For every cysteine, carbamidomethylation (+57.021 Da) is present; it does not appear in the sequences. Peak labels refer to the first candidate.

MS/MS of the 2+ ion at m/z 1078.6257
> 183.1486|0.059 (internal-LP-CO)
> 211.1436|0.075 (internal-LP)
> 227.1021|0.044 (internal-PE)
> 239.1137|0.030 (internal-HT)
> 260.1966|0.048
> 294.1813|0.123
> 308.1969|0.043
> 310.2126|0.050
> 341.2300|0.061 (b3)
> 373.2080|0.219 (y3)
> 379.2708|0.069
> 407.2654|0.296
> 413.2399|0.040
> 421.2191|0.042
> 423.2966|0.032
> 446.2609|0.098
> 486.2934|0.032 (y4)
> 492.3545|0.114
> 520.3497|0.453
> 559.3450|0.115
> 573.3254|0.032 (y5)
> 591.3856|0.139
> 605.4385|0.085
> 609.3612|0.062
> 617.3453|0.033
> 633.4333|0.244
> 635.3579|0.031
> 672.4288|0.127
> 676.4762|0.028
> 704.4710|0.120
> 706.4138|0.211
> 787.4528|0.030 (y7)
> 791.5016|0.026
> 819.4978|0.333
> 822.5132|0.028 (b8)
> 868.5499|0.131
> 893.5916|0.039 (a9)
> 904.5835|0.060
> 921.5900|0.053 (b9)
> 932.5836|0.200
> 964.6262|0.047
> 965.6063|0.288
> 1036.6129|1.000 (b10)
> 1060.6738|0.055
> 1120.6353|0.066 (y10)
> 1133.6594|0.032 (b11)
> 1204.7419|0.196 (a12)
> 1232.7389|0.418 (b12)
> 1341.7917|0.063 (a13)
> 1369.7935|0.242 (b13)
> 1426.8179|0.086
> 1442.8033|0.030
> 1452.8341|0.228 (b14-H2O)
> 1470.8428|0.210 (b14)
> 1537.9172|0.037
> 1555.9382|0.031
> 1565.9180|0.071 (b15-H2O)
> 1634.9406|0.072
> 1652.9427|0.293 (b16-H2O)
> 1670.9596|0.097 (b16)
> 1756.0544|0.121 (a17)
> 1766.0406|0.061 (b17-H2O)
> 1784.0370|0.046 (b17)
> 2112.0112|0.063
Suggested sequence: ALRPTLGLVDPVHTLSLPEK
Match probability: 0.99
Modifications: none; Chemical formula: C98H166N26O28; Mass error: +0.2 ppm; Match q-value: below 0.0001; Residues the ladder does not order: A1-R3, P4-L8, P18-K20

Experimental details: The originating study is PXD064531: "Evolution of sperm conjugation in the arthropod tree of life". Recorded for this sample: organism: Cuerna striata; material: spermatostyles (pooled from several males); extract: SDS-PAGE gel slice, in-gel tryptic digest; fraction: gel slice 3. The peptides come from proteins digested with trypsin. MS used: Orbitrap Fusion Lumos.